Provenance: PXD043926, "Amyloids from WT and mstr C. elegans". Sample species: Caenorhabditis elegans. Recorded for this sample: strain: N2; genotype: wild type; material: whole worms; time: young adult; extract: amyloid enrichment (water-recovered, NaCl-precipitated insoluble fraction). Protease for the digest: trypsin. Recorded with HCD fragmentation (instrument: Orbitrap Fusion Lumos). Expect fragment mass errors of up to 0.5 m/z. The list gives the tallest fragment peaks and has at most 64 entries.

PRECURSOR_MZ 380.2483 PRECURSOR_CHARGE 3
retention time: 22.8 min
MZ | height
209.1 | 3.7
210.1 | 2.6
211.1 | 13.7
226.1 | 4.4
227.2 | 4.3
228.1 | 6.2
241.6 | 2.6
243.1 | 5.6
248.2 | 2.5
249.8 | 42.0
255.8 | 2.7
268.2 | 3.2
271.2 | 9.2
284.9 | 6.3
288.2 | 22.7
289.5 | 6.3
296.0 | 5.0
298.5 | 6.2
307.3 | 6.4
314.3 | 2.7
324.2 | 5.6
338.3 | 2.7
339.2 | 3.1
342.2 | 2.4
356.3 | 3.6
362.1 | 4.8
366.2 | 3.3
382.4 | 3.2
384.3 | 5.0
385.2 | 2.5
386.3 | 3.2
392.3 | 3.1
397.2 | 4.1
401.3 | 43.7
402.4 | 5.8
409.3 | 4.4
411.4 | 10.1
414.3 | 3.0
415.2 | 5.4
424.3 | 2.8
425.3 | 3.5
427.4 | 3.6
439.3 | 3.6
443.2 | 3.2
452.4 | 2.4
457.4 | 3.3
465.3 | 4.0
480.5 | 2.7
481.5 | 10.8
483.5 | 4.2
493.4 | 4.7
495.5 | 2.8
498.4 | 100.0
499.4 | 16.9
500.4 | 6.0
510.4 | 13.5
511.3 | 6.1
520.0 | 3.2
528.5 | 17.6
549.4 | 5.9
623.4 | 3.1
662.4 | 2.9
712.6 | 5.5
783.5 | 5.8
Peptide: LNKATLPLLR
P(correct): 99%
Alternative assignments: nothing close
PTMs: none
Chemical formula: C52H95N15O13
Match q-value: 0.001
Species: Caenorhabditis elegans
Observed mass: 1137.723 Da
Residues whose order the peaks leave open: L1-N2, L9-R10
Matched peaks: 211.1 [b2-NH3]; 228.1 [b2]; 249.8 [y4++]; 271.2 [y2-NH3]; 288.2 [y2]; 356.3 [b3]; 401.3 [y3]; 402.4 [y3 iso1]; 427.4 [b4]; 481.5 [y4-NH3]; 498.4 [y4]; 499.4 [y4 iso1]; 510.4 [b5-H2O]; 511.3 [b5-H2O iso1]; 528.5 [b5]; 712.6 [y6]; 783.5 [y7]